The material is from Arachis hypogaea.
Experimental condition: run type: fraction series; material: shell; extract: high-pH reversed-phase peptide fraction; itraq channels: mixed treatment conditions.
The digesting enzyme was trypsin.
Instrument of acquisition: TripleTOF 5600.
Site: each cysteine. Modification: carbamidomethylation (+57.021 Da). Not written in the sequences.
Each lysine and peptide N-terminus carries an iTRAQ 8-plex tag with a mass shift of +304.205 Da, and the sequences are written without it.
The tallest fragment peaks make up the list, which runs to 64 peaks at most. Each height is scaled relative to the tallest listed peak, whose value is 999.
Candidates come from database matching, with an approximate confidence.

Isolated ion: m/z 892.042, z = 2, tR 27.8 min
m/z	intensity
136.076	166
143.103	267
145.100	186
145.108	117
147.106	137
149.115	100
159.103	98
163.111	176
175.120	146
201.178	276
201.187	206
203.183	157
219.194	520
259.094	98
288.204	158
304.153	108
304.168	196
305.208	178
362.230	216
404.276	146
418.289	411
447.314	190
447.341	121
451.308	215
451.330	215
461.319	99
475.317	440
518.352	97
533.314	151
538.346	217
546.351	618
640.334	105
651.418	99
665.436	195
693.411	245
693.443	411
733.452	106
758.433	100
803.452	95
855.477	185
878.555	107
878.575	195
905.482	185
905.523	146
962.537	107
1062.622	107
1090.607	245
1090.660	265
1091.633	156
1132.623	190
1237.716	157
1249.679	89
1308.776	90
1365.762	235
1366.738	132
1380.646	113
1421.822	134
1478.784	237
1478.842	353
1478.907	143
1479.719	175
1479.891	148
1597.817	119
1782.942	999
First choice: GLAFPN[Deamidated]GVALSK
Match probability: 0.98
Close rivals: -
Modified residues: deamidation on N6
Intensity explained: 27%
Cleavages seen: 9 of 11
Observed mass: 1782.069 Da
Ion assignments: y1 = 451.308; y2 = 538.346; y3 = 651.418; y6 = 878.555; y9 = 1237.716; y11 = 1421.822; b1 = 362.230; b2 = 475.317; b3 = 546.351; b4 = 693.411; b6 = 905.482; b7 = 962.537; b9 = 1132.623; a2 = 447.314; a3 = 518.352; tag ion = 305.208